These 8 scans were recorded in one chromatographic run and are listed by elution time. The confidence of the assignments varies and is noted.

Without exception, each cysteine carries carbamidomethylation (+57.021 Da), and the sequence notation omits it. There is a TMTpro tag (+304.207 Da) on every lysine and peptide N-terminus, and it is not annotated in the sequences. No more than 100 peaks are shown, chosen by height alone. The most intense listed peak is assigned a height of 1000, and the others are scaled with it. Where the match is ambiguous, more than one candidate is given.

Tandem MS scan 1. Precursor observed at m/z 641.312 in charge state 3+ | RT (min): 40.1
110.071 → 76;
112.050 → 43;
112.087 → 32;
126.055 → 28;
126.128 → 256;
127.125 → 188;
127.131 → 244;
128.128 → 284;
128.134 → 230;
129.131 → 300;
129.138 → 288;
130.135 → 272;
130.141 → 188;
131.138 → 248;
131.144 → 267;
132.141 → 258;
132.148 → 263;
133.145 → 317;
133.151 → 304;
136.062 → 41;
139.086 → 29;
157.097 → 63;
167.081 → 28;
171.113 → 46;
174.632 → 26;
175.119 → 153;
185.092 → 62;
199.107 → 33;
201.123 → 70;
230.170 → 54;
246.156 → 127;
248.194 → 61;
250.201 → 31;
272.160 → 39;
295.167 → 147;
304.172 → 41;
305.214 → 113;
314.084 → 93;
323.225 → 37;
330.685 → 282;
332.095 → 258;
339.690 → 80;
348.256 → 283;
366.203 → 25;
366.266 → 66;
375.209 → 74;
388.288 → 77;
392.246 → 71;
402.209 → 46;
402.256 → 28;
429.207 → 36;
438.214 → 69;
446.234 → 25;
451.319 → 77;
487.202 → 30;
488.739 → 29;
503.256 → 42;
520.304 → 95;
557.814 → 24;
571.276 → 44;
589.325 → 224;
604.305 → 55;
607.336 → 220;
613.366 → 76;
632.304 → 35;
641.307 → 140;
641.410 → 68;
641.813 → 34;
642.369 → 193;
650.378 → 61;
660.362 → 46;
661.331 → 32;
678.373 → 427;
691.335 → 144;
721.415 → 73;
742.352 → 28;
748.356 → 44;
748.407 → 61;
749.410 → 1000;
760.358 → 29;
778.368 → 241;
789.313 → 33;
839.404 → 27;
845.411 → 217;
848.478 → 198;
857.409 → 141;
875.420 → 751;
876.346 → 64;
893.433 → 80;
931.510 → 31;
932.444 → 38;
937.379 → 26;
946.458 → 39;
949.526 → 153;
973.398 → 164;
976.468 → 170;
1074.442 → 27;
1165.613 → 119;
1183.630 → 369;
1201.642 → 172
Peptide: SQSAAVTPSSTTSS[Phospho]AR (prob. 65%) or SQSAAVTPSSTTS[Phospho]SAR (prob. 30%)
The site of the modification is ambiguous.
Protein: Proteasomal ubiquitin receptor ADRM1 (Adrm1, Q9JMB5) | Taxon: Rattus norvegicus
What each peak is for the first candidate: 112.087 R-NH3 immonium | 126.128 reporter ion | 127.125 reporter ion | 127.131 reporter ion | 128.128 reporter ion | 128.134 reporter ion | 129.131 reporter ion | 129.138 reporter ion | 130.135 reporter ion | 130.141 reporter ion | 131.138 reporter ion | 131.144 reporter ion | 132.141 reporter ion | 132.148 reporter ion | 133.145 reporter ion | 133.151 reporter ion | 157.097 internal PS-CO | 167.081 internal PS-H2O | 171.113 internal AV | 175.119 y1 | 185.092 internal PS | 199.107 internal TP | 201.123 internal VT | 246.156 y2 | 272.160 internal AVT | 305.214 intact tag | 392.246 b1 | 402.209 y4-H3PO4 | 438.214 y9-H3PO4^2 | 487.202 y9^2 | 488.739 y10-H3PO4^2 | 503.256 y5-H3PO4 | 520.304 b2 | 589.325 b3-H2O | 604.305 y6-H3PO4 | 607.336 b3 | 641.307 prec^3 | 650.378 a4 | 660.362 b4-H2O | 678.373 b4 | 691.335 y7-H3PO4 | 721.415 a5 | 749.410 b5 | 778.368 y8-H3PO4 | 789.313 y7 | 848.478 b6 | 875.420 y9-H3PO4 | 876.346 y8 | 931.510 b7-H2O | 949.526 b7 | 973.398 y9 | 976.468 y10-H3PO4 | 1074.442 y10

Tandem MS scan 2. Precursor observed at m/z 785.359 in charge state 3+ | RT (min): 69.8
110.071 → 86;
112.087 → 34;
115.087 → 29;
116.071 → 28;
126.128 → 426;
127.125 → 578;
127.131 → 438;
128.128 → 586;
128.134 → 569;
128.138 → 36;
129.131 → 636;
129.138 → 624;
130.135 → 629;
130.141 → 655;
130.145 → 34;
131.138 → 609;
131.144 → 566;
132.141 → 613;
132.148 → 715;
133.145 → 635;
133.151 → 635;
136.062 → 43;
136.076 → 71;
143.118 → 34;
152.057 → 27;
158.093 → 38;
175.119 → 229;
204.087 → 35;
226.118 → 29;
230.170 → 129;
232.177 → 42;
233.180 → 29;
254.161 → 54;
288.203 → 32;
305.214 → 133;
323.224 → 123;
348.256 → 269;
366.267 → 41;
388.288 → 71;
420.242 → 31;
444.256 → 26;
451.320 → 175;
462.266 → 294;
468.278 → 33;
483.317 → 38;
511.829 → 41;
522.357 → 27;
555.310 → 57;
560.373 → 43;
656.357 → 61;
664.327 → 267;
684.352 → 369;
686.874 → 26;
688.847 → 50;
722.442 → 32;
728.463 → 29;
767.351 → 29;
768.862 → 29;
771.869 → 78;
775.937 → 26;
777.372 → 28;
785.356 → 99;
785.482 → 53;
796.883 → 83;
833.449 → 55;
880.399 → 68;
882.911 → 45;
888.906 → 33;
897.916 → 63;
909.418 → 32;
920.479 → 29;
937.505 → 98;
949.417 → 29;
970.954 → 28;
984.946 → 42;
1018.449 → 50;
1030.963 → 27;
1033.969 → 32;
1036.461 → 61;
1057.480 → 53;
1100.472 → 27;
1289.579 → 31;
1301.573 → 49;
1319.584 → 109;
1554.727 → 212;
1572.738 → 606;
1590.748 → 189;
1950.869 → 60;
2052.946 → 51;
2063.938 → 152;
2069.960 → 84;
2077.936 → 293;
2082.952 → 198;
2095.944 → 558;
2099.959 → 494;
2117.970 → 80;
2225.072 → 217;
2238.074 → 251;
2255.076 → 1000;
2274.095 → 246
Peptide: YSEPRPWSS[Phospho]TDSDSSLR (prob. 75%) or YSEPRPWS[Phospho]STDSDSSLR (prob. 25%)
The site of the modification is ambiguous.
Protein: R3H domain containing 1 (R3hdm1, F1LNT3) | Taxon: Rattus norvegicus
What each peak is for the first candidate: 112.087 R-NH3 immonium | 126.128 reporter ion | 127.125 reporter ion | 127.131 reporter ion | 128.128 reporter ion | 128.134 reporter ion | 128.138 reporter ion | 129.131 reporter ion | 129.138 reporter ion | 130.135 reporter ion | 130.141 reporter ion | 130.145 reporter ion | 131.138 reporter ion | 131.144 reporter ion | 132.141 reporter ion | 132.148 reporter ion | 133.145 reporter ion | 133.151 reporter ion | 136.076 Y immonium | 158.093 y1-NH3 | 175.119 y1 | 288.203 y2 | 305.214 intact tag | 444.256 y4-H2O | 462.266 y4 | 468.278 b1 | 555.310 b2 | 656.357 a3 | 664.327 y6 | 684.352 b3 | 688.847 b9-H3PO4^2 | 785.356 prec^3 | 796.883 b11-H3PO4^2 | 880.399 y8 | 897.916 b13-H3PO4^2 | 920.479 b5-NH3 | 937.505 b5 | 949.417 y9-H3PO4 | 984.946 b15-H3PO4^2 | 1036.461 y10-H3PO4 | 1319.584 y12-H3PO4 | 1572.738 y14-H3PO4

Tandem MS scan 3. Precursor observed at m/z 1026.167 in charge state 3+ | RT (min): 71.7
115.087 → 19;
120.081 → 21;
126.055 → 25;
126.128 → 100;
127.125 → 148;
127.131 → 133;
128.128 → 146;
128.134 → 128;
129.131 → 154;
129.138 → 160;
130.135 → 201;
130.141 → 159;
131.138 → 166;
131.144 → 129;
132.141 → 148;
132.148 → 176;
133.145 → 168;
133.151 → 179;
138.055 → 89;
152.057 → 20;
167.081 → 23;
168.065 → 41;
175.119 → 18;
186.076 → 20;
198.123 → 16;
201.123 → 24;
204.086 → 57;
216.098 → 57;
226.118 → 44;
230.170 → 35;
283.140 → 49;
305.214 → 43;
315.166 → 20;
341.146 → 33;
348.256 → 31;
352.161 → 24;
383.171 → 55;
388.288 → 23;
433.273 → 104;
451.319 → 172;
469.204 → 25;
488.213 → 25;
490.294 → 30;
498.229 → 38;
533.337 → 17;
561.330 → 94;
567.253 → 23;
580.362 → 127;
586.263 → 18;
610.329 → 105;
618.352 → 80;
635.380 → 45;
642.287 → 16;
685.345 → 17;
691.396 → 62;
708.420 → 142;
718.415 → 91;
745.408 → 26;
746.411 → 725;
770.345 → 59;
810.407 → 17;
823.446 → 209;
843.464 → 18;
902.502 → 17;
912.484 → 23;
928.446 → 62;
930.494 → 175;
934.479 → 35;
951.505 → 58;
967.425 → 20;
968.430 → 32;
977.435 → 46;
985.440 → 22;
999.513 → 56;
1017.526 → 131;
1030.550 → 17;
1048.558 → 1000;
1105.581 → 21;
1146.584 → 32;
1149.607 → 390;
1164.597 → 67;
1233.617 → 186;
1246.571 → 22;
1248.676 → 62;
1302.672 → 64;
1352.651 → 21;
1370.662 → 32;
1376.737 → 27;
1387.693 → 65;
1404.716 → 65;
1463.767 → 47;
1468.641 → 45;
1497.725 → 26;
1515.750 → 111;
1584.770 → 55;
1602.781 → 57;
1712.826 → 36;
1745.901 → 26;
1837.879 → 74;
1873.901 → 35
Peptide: QGAGQPSSFS[Phospho]PGQSQVTPQDQEK (prob. 99%)
Modifications: phosphorylation on S10 | Formula: C115[13C]14H205N32[15N]4O48P | Bond coverage: 20 of 22 | Protein: Cleavage stimulation factor subunit 2, tau variant (Cstf2t, A0ABK0L6W5) | Taxon: Rattus norvegicus | Residues the ladder does not order: P11-Q13
What each peak is: 120.081 F immonium | 126.128 reporter ion | 127.125 reporter ion | 127.131 reporter ion | 128.128 reporter ion | 128.134 reporter ion | 129.131 reporter ion | 129.138 reporter ion | 130.135 reporter ion | 130.141 reporter ion | 131.138 reporter ion | 131.144 reporter ion | 132.141 reporter ion | 132.148 reporter ion | 133.145 reporter ion | 133.151 reporter ion | 198.123 internal QP-CO | 201.123 internal VT | 216.098 internal QS | 226.118 internal QP | 283.140 internal GQP | 305.214 intact tag | 315.166 internal SQV | 341.146 internal PQD | 433.273 b1 | 451.319 y1 | 469.204 internal PQDQ | 490.294 b2 | 498.229 internal PGQSQ | 533.337 a3 | 561.330 b3 | 580.362 y2 | 618.352 b4 | 691.396 y3-NH3 | 708.420 y3 | 718.415 a5 | 746.411 b5 | 823.446 y4 | 843.464 b6 | 902.502 a7 | 912.484 b7-H2O | 930.494 b7 | 934.479 y5-NH3 | 951.505 y5 | 999.513 b8-H2O | 1017.526 b8 | 1030.550 y6-H2O | 1048.558 y6 | 1146.584 b9-H2O | 1149.607 y7 | 1164.597 b9 | 1233.617 b10-H3PO4 | 1248.676 y8 | 1376.737 y9 | 1387.693 b12-H3PO4 | 1463.767 y10 | 1468.641 b12-NH3 | 1515.750 b13-H3PO4 | 1602.781 b14-H3PO4 | 1745.901 y13

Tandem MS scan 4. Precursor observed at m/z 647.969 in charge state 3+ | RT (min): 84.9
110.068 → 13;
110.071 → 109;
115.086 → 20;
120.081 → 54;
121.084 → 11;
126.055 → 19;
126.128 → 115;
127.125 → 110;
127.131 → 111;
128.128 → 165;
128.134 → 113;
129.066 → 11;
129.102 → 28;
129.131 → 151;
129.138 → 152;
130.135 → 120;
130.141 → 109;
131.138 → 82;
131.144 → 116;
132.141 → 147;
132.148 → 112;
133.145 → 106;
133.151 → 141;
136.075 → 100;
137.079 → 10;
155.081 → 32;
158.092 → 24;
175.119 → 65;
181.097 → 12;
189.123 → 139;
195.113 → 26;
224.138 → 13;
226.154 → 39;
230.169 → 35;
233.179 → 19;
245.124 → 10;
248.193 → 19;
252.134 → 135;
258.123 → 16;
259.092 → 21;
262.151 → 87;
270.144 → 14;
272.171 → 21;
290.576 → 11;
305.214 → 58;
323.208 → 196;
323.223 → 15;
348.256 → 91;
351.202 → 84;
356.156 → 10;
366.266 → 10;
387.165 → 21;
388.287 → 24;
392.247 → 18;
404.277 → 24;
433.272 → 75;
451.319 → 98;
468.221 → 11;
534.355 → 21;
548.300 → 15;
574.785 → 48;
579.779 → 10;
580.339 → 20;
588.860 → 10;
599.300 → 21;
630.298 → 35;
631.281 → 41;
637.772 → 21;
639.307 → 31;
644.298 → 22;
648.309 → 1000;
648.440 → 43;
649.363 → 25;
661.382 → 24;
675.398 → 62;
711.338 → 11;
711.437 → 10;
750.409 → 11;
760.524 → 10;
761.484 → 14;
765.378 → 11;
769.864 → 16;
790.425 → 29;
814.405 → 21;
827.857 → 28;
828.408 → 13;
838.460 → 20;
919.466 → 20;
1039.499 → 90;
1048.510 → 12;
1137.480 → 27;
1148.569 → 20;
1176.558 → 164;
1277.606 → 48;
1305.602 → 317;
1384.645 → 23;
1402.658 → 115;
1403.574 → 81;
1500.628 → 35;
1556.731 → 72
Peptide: QFS[Phospho]TSSDHEPPGVLG (prob. 45%) or QFSTS[Phospho]SDHEPPGVLG (prob. 25%) or QFST[Phospho]SSDHEPPGVLG (prob. 15%) or QFSTSS[Phospho]DHEPPGVLG (prob. 10%)
The site of the modification is ambiguous.
What each peak is for the first candidate: 110.071 H immonium | 120.081 F immonium | 121.084 F immonium+i | 126.128 reporter ion | 127.125 reporter ion | 127.131 reporter ion | 128.128 reporter ion | 128.134 reporter ion | 129.131 reporter ion | 129.138 reporter ion | 130.135 reporter ion | 130.141 reporter ion | 131.138 reporter ion | 131.144 reporter ion | 132.141 reporter ion | 132.148 reporter ion | 133.145 reporter ion | 133.151 reporter ion | 189.123 y2 | 252.134 internal PPG | 305.214 intact tag | 351.202 internal PPGV | 433.272 b1 | 580.339 b2 | 637.772 b8^2 | 750.409 b4-H3PO4 | 827.857 b12^2 | 828.408 b13-H3PO4^2 | 1039.499 b7-H3PO4 | 1137.480 b7 | 1176.558 b8-H3PO4 | 1305.602 b9-H3PO4 | 1402.658 b10-H3PO4 | 1403.574 b9 | 1500.628 b10 | 1556.731 b12-H3PO4
Likely also present: ENLEEEAIIM[Oxidation]K [z=3] - 451.319 y1 | 548.300 b2 | 661.382 b3 | 711.437 y3 | 790.425 b4 | 919.466 b5 | 1048.510 b6

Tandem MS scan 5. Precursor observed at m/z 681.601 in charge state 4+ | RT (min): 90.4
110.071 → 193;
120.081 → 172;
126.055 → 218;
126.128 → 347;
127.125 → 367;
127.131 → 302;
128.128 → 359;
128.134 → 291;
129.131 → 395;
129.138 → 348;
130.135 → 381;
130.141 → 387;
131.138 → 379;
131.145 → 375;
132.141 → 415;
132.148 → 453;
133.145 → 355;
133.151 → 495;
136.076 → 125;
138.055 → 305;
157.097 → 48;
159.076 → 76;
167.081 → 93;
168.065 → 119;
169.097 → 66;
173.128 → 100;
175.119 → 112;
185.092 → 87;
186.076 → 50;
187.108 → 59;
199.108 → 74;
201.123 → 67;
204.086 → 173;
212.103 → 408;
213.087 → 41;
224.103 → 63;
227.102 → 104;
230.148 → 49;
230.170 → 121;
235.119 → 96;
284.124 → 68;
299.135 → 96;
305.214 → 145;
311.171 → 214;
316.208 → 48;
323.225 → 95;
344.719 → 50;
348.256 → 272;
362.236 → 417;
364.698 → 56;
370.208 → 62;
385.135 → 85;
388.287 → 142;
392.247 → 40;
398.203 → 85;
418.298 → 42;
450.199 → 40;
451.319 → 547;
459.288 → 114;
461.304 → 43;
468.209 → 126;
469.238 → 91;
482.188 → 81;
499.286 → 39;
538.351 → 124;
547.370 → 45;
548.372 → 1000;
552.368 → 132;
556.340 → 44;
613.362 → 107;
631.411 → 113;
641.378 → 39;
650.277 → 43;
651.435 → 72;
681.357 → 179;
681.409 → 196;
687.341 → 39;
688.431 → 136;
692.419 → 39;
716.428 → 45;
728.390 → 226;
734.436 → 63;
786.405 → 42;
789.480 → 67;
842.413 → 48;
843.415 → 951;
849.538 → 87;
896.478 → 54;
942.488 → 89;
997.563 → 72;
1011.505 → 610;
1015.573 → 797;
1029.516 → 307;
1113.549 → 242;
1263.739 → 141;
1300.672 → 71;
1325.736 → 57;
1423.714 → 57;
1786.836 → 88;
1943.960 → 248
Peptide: GPPGDDVSIASPNVPETGT[Phospho]PK (prob. 99%)
Modifications: phosphorylation on T19 | Formula: C103[13C]14H190N25[15N]4O42P | Bond coverage: 13 of 20 | Protein: HBS1-like protein (Hbs1l, Q6AXM7) | Taxon: Rattus norvegicus | Residues the ladder does not order: I9-S11, P12-V14, P15-T17, G18-T19
What each peak is: 126.128 reporter ion | 127.125 reporter ion | 127.131 reporter ion | 128.128 reporter ion | 128.134 reporter ion | 129.131 reporter ion | 129.138 reporter ion | 130.135 reporter ion | 130.141 reporter ion | 131.138 reporter ion | 131.145 reporter ion | 132.141 reporter ion | 132.148 reporter ion | 133.145 reporter ion | 133.151 reporter ion | 157.097 internal SP-CO | 159.076 internal AS | 167.081 internal SP-H2O | 169.097 internal VS-H2O | 173.128 internal SI-CO | 185.092 internal SP | 187.108 internal VS | 199.108 internal PE-CO | 201.123 internal SI | 212.103 internal PN | 227.102 internal PE | 299.135 internal SPN | 305.214 intact tag | 311.171 internal PNV | 316.208 y3-H3PO4^2 | 344.719 y4-H3PO4^2 | 362.236 b1 | 385.135 internal PGDD | 398.203 internal SPNV | 451.319 y1 | 459.288 b2 | 482.188 internal PPGDD | 548.372 y2 | 556.340 b3 | 613.362 b4 | 631.411 y3-H3PO4 | 688.431 y4-H3PO4 | 728.390 b5 | 786.405 y4 | 789.480 y5-H3PO4 | 843.415 b6 | 942.488 b7 | 1011.505 b8-H2O | 1015.573 y7-H3PO4 | 1029.516 b8 | 1113.549 y7 | 1300.672 b11 | 1325.736 y10-H3PO4 | 1423.714 y10

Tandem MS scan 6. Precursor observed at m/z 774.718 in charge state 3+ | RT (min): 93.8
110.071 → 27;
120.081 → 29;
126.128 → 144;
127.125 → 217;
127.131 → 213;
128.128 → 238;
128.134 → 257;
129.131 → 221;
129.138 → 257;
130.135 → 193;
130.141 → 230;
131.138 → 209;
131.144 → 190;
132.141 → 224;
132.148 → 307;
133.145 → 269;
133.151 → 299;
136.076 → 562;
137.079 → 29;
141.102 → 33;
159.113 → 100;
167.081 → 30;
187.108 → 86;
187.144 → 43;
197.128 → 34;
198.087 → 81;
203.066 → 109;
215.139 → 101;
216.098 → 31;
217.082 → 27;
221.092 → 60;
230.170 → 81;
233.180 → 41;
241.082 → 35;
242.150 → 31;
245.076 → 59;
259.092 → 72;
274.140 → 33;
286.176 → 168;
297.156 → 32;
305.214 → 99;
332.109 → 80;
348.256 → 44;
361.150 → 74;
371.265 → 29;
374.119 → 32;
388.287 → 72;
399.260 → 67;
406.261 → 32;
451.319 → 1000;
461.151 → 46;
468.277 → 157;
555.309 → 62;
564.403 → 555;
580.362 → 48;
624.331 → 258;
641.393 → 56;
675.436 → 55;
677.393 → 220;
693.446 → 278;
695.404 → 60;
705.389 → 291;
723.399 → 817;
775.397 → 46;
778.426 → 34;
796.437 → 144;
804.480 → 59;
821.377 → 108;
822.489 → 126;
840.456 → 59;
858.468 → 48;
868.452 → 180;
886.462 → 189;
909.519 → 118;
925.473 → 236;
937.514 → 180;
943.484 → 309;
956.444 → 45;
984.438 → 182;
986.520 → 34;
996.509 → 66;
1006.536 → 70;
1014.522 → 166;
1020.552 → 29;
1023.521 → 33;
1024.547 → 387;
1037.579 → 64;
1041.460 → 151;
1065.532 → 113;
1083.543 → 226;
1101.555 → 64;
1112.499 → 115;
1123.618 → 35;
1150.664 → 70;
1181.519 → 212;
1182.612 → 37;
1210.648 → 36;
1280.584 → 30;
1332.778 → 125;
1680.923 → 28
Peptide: YSS[Phospho]VYGASVSDEELK (prob. 98%)
Modifications: phosphorylation on S3 | Formula: C87[13C]14H159N18[15N]4O37P | Bond coverage: 13 of 14 | Residues the ladder does not order: S3-V4
What each peak is: 126.128 reporter ion | 127.125 reporter ion | 127.131 reporter ion | 128.128 reporter ion | 128.134 reporter ion | 129.131 reporter ion | 129.138 reporter ion | 130.135 reporter ion | 130.141 reporter ion | 131.138 reporter ion | 131.144 reporter ion | 132.141 reporter ion | 132.148 reporter ion | 133.145 reporter ion | 133.151 reporter ion | 136.076 Y immonium | 137.079 Y immonium+i | 159.113 internal SV-CO | 187.108 internal SV | 198.087 internal GAS-H2O | 203.066 internal SD | 216.098 internal GAS | 217.082 internal DE-CO | 221.092 internal YG | 241.082 internal EE-H2O | 245.076 internal DE | 259.092 internal EE | 274.140 internal SVS | 305.214 intact tag | 332.109 internal SDE | 374.119 internal DEE | 451.319 y1 | 461.151 internal SDEE | 468.277 b1 | 555.309 b2 | 564.403 y2 | 624.331 b3-H3PO4 | 675.436 y3-H2O | 693.446 y3 | 723.399 b4-H3PO4 | 804.480 y4-H2O | 821.377 b4 | 822.489 y4 | 886.462 b5-H3PO4 | 937.514 y5 | 943.484 b6-H3PO4 | 956.444 a5 | 984.438 b5 | 1006.536 y6-H2O | 1014.522 b7-H3PO4 | 1024.547 y6 | 1041.460 b6 | 1101.555 b8-H3PO4 | 1112.499 b7 | 1123.618 y7 | 1181.519 b8-H2O | 1210.648 y8 | 1280.584 b9-H2O

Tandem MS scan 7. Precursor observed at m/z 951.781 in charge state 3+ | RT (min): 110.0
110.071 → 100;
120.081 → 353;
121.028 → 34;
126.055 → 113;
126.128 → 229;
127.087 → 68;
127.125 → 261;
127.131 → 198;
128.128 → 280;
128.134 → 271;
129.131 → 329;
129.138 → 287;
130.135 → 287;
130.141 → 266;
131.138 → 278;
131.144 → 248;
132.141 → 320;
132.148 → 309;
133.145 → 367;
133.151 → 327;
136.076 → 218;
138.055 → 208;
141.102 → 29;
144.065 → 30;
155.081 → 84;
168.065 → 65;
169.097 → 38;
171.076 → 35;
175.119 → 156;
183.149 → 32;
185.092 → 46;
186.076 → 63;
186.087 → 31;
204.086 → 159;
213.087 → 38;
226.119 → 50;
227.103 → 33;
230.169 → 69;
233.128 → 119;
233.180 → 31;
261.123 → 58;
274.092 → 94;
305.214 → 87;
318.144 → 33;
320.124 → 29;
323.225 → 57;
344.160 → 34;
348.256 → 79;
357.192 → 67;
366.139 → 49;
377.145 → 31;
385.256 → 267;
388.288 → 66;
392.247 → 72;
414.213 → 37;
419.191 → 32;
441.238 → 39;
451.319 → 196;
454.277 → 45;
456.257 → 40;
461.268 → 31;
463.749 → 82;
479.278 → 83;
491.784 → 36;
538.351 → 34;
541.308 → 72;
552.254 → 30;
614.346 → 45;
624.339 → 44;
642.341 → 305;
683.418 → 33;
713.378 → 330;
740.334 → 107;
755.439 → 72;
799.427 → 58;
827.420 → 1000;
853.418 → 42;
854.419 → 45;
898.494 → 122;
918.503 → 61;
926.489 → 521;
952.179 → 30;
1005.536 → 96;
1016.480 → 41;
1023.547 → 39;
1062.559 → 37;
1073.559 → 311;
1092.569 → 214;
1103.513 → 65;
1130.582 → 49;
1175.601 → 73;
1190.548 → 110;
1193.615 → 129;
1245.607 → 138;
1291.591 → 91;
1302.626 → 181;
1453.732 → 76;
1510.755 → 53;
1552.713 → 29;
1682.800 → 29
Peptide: SSYANVFGDGPYTSSYLTSS[Phospho]PIR (prob. 99%)
Modifications: phosphorylation on S20 | Formula: C118[13C]7H187N28[15N]2O44P | Bond coverage: 19 of 22 | Protein: Outer dense fiber protein 2 (Odf2, Q6AYX5) | Taxon: Rattus norvegicus | Residues the ladder does not order: P11-Y12, T18-S19, P21-I22
What each peak is: 120.081 F immonium | 126.128 reporter ion | 127.087 internal GP-CO | 127.125 reporter ion | 127.131 reporter ion | 128.128 reporter ion | 128.134 reporter ion | 129.131 reporter ion | 129.138 reporter ion | 130.135 reporter ion | 130.141 reporter ion | 131.138 reporter ion | 131.144 reporter ion | 132.141 reporter ion | 132.148 reporter ion | 133.145 reporter ion | 133.151 reporter ion | 136.076 Y immonium | 155.081 internal GP | 175.119 y1 | 186.087 internal AN | 233.128 internal PY-CO | 261.123 internal PY | 305.214 intact tag | 318.144 internal GPY | 320.124 internal FGD | 377.145 internal FGDG | 385.256 y3 | 392.247 b1 | 419.191 internal VFGD | 454.277 y4-H3PO4 | 461.268 b2-H2O | 479.278 b2 | 541.308 y5-H3PO4 | 552.254 y4 | 614.346 a3 | 642.341 b3 | 713.378 b4 | 740.334 y6 | 755.439 y7-H3PO4 | 799.427 a5 | 827.420 b5 | 853.418 y7 | 854.419 y7+i | 898.494 a6 | 918.503 y8-H3PO4 | 926.489 b6 | 1005.536 y9-H3PO4 | 1016.480 y8 | 1073.559 b7 | 1092.569 y10-H3PO4 | 1103.513 y9 | 1130.582 b8 | 1190.548 y10 | 1193.615 y11-H3PO4 | 1245.607 b9 | 1291.591 y11 | 1302.626 b10 | 1453.732 y13-H3PO4 | 1510.755 y14-H3PO4 | 1682.800 y16-H3PO4

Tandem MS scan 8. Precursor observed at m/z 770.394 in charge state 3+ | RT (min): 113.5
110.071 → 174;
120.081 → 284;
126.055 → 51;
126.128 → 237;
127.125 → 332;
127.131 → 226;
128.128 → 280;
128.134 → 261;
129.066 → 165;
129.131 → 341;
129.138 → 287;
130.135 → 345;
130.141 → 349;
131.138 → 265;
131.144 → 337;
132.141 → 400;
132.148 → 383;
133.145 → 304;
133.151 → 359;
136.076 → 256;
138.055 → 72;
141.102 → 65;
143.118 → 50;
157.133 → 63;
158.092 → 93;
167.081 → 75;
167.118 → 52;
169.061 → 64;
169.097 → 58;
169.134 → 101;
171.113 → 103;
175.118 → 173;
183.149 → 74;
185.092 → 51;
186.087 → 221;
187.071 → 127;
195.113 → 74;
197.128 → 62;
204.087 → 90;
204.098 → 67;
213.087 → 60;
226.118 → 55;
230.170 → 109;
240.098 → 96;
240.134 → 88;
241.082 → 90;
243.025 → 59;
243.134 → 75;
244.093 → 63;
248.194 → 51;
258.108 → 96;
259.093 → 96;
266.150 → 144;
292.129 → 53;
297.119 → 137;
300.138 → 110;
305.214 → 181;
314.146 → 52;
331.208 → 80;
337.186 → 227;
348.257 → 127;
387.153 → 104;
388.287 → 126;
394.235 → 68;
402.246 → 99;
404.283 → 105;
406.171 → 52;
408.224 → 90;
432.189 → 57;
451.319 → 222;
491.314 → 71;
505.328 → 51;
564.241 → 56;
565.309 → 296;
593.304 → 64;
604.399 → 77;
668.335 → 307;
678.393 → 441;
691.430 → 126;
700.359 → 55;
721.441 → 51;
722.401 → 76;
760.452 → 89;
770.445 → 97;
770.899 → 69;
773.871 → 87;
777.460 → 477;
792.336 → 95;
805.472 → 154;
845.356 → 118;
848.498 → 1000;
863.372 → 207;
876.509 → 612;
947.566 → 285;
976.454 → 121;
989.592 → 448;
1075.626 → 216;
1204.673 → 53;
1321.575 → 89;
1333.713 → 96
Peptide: VSLSNALSS[Phospho]PTSLPPAAAGQG (prob. 70%) or VSLSNALSSPTS[Phospho]LPPAAAGQG (prob. 5%) or VSLSNALS[Phospho]SPTSLPPAAAGQG (prob. 5%)
The site of the modification is ambiguous.
What each peak is for the first candidate: 126.128 reporter ion | 127.125 reporter ion | 127.131 reporter ion | 128.128 reporter ion | 128.134 reporter ion | 129.131 reporter ion | 129.138 reporter ion | 130.135 reporter ion | 130.141 reporter ion | 131.138 reporter ion | 131.144 reporter ion | 132.141 reporter ion | 132.148 reporter ion | 133.145 reporter ion | 133.151 reporter ion | 186.087 y2-H2O | 187.071 y2-NH3 | 204.098 y2 | 244.093 y3-NH3 | 305.214 intact tag | 314.146 y4-H2O | 404.283 b1 | 491.314 b2 | 604.399 b3 | 668.335 y8 | 691.430 b4 | 805.472 b5 | 876.509 b6 | 989.592 b7

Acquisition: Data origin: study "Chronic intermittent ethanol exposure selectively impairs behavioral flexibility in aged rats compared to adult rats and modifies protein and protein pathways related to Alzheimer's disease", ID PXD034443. Sample origin: Rattus norvegicus. Sample details: material: hippocampus; time: aged (70 weeks old at start); extract: phosphopeptide enrichment; tmt mix: ethanol gavage and water gavage rats; fraction: 5. The protease used was trypsin. MS used: Q Exactive HF.